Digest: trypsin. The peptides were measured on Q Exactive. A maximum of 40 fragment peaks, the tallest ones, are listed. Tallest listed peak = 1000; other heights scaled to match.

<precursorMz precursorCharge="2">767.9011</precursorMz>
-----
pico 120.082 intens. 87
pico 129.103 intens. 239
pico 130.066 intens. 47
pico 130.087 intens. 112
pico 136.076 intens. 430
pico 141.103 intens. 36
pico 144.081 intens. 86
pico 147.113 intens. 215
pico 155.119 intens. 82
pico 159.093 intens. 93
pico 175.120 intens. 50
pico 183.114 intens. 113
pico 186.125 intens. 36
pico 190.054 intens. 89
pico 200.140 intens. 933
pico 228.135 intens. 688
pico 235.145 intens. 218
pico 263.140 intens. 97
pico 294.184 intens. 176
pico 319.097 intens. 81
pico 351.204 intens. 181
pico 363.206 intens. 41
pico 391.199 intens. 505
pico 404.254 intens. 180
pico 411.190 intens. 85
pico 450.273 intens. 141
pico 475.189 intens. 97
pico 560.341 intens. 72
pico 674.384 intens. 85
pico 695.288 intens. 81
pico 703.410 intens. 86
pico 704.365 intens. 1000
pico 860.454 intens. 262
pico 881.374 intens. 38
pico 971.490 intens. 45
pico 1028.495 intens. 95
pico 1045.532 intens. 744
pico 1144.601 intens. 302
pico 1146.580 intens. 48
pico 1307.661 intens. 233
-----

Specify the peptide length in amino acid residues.
15 residues.

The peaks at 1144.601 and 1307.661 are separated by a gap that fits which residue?
The spacing of 163.060 matches tyrosine (Y), whose residue mass is 163.063.

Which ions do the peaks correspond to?
- a2, 200.140
- y11, 1045.532
- b2, 228.135
- b3, 391.199
- imm. Y, 136.076
- y12, 1144.601
- y9, 860.454
- y1-H2O, 129.103
- y13, 1307.661
- internal-YV-CO, 235.145
- y1, 147.113
- y4, 404.254
- y1-NH3, 130.087
- internal-YV, 263.140
- y11-NH3, 1028.495
- y7, 674.384
- y6, 560.341
- y10-NH3, 971.490
- a3, 363.206

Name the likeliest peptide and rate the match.
NIYVGQGENGVSAVK 99%

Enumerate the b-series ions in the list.
b2 and b3.

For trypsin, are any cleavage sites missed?
Missed cleavages: none.

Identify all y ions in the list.
y1, y4, y6, y7, y9, y11, y12 and y13.

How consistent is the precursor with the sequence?
Against the calculated m/z of 767.8966, the error is +5.8 ppm.